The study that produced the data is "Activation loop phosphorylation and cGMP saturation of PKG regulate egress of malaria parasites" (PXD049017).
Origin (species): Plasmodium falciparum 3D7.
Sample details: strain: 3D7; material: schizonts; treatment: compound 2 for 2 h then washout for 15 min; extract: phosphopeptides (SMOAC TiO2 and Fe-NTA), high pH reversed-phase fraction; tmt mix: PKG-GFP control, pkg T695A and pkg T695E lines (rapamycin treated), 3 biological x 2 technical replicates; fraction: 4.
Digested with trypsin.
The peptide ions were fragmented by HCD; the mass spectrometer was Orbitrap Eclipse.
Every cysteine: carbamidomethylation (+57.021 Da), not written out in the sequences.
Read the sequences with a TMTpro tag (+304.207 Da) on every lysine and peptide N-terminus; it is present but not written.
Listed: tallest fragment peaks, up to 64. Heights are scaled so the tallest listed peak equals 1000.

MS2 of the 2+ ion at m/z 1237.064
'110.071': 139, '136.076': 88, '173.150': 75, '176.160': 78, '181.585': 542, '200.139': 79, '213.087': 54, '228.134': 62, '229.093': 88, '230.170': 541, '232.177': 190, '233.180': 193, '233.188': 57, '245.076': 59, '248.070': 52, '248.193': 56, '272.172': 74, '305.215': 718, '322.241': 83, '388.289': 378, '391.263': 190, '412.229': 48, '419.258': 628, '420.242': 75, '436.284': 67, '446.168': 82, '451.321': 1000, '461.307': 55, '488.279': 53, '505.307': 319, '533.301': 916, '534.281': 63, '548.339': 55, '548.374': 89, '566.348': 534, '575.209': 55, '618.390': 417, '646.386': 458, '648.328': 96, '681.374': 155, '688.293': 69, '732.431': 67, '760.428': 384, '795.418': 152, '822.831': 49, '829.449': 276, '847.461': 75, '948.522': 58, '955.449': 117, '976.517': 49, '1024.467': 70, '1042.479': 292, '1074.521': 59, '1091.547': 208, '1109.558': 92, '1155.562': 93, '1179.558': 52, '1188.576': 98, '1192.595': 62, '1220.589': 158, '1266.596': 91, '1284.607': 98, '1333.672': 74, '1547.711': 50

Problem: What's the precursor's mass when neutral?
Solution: From (m/z − 1.00728) × 2 we get 2472.113 Da.

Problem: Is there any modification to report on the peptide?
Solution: Yes. Modification entry: phosphorylation on S5.

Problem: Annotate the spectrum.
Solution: y1 = 451.321, y2 = 566.348, y3 = 681.374, y4 = 795.418, y5 = 955.449, y6 = 1042.479, y7 = 1155.562, y8 = 1284.607, b1 = 419.258, b2 = 533.301, b3 = 646.386, b4 = 760.428, y2-H2O = 548.339, y6-H2O = 1024.467, y8-H2O = 1266.596, b5-H3PO4 = 829.449, b6-H3PO4 = 976.517, b7-H3PO4 = 1091.547, b8-H3PO4 = 1220.589, b9-H3PO4 = 1333.672, a1 = 391.263, a2 = 505.307, a3 = 618.390, a4 = 732.431, NI-CO internal = 200.139, NI internal = 228.134, DE internal = 245.076, SC internal = 248.070, intact tag = 305.215

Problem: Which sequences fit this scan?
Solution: NNINS[+79.9663]FDELSCNDDK - 0.99